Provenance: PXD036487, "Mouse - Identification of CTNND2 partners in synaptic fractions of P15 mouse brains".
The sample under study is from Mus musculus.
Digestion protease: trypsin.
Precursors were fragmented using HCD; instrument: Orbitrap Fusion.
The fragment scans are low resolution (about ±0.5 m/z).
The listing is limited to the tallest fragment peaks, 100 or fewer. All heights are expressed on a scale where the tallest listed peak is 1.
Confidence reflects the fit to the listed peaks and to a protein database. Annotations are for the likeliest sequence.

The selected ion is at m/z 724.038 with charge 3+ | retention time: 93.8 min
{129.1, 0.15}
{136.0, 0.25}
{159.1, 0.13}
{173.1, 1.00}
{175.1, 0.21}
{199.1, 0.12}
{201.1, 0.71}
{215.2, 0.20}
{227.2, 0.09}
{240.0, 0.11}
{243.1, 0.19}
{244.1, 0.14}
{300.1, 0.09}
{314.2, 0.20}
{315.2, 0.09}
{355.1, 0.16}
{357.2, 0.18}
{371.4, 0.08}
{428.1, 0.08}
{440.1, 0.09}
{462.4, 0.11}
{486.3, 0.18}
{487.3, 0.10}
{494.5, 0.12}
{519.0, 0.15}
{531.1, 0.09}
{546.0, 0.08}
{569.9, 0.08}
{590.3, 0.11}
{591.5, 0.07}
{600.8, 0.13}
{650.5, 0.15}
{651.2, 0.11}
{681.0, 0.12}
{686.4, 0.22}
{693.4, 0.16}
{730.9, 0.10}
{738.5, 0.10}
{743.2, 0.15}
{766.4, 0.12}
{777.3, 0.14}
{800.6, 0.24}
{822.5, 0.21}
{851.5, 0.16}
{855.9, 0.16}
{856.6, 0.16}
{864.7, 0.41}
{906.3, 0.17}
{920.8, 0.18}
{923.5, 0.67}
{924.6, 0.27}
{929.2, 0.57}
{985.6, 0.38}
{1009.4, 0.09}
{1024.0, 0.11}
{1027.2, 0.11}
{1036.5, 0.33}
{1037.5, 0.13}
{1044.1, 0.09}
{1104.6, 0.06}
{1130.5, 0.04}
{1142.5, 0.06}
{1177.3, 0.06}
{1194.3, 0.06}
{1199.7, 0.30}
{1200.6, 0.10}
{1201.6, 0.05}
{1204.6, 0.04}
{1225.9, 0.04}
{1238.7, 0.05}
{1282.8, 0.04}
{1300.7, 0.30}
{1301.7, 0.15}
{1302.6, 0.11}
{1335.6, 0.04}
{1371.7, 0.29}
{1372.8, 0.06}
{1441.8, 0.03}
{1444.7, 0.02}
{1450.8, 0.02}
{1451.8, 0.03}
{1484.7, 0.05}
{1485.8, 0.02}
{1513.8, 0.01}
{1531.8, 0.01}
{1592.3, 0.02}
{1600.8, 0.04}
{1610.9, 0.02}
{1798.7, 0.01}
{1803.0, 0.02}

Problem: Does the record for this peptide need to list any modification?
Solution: No, there is none to report.

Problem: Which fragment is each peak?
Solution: 136.0 Y immonium; 173.1 a2; 175.1 y1; 201.1 b2; 314.2 b3; 462.4 y8^2; 486.3 b9^2 or y4-NH3; 519.0 y9^2; 590.3 y5; 651.2 y11^2; 686.4 b6 or y12^2; 693.4 y6; 743.2 y13^2; 800.6 y14^2; 822.5 y7; 864.7 y15^2; 923.5 y8; 924.6 y8 iso1; 929.2 y16^2; 985.6 y17^2; 1036.5 y9; 1037.5 y9 iso1; 1199.7 y10; 1200.6 y10 iso1; 1300.7 y11; 1301.7 y11 iso1; 1371.7 y12; 1372.8 y12 iso1; 1484.7 y13; 1485.8 y13 iso1

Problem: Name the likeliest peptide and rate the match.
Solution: SLLEQDLATYITECSSLKR (99%)

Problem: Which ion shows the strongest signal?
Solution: It is a2 at m/z 173.1: the first 2 residues (SL), charge 1+, minus CO.

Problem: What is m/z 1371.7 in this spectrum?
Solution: The peak at m/z 1371.7 comes from y12, that is, the last 12 residues (ATYITECSSLKR), charge 1+.